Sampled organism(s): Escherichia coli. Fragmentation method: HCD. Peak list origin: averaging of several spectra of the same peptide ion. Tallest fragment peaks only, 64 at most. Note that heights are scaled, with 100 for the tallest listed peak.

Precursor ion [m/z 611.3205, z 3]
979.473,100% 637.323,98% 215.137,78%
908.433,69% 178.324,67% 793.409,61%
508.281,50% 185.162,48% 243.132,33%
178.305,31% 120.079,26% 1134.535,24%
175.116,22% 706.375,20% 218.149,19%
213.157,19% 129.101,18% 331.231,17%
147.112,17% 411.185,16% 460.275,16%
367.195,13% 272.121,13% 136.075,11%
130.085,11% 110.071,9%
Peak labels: {"y(1)": 147.112, "y(2)": 218.149, "y(3)": 331.231, "y(4)": 460.275, "y(6)": 706.375, "y(10)": 1134.535, "b(2)": 213.157, "y(1)-18": 129.101, "y(1)-17": 130.085, "b(4)-18": 367.195, "a(2)": 185.162, "int(VGD)": 272.121}
Interpretation: LVGDLSIGDQQM[Oxidation]VEIAK
P(correct): 0.90
Other possibilities: none close
PTMs: oxidation on M12 | Chemical formula: C78H134N20O28S | Bond coverage: 7 of 16 | Protein match: Ribose import ATP-binding protein RbsA (rbsA, P04983) | Position in protein: 138-154 | Protein's organism: Escherichia coli